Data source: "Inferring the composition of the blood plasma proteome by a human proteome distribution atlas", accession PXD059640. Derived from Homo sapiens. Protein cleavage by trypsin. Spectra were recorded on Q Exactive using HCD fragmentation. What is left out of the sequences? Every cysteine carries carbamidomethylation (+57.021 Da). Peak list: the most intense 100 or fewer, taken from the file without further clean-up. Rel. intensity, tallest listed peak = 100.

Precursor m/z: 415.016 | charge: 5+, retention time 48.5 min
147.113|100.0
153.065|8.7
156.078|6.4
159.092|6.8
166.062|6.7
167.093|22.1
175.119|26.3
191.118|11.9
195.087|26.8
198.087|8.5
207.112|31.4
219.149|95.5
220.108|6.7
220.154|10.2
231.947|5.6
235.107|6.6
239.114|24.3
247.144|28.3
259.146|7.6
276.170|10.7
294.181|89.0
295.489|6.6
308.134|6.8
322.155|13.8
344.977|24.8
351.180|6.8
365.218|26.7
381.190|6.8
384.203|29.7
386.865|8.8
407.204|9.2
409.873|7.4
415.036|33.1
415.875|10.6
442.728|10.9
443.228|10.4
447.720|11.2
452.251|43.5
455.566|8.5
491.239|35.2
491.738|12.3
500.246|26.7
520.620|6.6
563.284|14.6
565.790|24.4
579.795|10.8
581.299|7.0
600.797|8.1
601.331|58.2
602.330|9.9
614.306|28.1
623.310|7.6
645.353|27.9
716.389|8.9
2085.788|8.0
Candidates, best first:
- FVHTSVHGVGHSFVQSAFK (90%)
Calculated mass: 2070.0435 Da
Share of listed intensity explained: 57%
Bonds covered: 8 of 18
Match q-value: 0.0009
Source protein: Phosphopentomutase (PGM2, Q96G03)
Protein positions: 250-268
Order taken from the database: F1-V2, T4-H11, F13-Q15
Explained peaks: 147.113 (y1) | 167.093 (internal HG-CO) | 195.087 (internal HG) | 207.112 (internal SF-CO) | 219.149 (a2) | 220.154 (a2+i) | 235.107 (internal SF) | 239.114 (internal HT) | 247.144 (b2) | 276.170 (y2-H2O) | 294.181 (y2) | 351.180 (internal HGVG) | 365.218 (y3) | 381.190 (internal SVHG) | 384.203 (b3) | 386.865 (b11³⁺) | 452.251 (y4) | 563.284 (y16³⁺) | 579.795 (b11²⁺) | 614.306 (b12-H2O²⁺) | 623.310 (b12²⁺)